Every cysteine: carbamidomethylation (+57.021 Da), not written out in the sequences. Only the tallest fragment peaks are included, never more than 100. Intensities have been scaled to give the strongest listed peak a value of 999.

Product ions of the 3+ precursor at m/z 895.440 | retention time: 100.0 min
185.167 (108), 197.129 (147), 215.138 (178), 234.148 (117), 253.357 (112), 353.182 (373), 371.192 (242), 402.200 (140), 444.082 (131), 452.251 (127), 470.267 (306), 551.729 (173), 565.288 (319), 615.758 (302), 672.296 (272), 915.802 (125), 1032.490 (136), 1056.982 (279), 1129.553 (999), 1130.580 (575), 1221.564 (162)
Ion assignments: 353.182 y6++, 1129.553 y11, 565.288 y11++
Peptide call: AQNSQNGNSSNQLLVPGAAQAIDQMK
P(correct): 0.60
Next best: none

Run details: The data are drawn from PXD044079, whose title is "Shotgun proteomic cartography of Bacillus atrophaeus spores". This sample is of Bacillus atrophaeus ATCC 9372 origin. Sample conditions: strain: ATCC 9372; material: spores; extract: SDS-PAGE single band, trypsin digest. The peptides result from digestion with trypsin. Recorded on Q Exactive HF.